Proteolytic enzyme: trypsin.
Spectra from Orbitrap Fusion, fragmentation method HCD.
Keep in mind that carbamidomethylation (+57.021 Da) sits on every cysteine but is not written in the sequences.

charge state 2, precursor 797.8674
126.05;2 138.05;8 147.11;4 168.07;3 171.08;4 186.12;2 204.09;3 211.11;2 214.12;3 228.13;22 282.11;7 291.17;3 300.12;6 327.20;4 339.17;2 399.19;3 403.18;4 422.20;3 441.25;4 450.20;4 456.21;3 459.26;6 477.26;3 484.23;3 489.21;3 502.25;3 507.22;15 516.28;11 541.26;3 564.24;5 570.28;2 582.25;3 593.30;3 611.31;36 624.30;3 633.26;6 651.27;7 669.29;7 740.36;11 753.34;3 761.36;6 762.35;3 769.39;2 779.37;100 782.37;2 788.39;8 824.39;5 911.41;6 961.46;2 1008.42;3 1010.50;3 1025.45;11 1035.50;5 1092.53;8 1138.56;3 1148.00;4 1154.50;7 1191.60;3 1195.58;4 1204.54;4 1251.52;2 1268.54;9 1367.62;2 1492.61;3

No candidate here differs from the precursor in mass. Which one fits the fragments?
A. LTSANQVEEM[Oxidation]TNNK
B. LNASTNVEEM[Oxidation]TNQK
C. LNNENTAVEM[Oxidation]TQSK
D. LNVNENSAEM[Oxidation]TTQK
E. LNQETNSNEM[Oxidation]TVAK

D, i.e. LNVNENSAEM[Oxidation]TTQK. Match counts for b and y ions: 1 for A, 3 for B, 4 for C, 15 for D and 3 for E.

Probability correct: 0.90
Peak labels: y1 at 147.11; b2-NH3 at 211.11; b2 at 228.13; b3 at 327.20; b4 at 441.25; y8²⁺ at 456.21; y4-H2O at 459.26; y4 at 477.26; b5 at 570.28; y5 at 624.30; y6 at 753.34; y7 at 824.39; y8 at 911.41; y9-CH4SO at 961.46; y9-NH3 at 1008.42; y9 at 1025.45; y10 at 1154.50; y11-CH4SO at 1204.54; y11-NH3 at 1251.52; y11 at 1268.54; y12 at 1367.62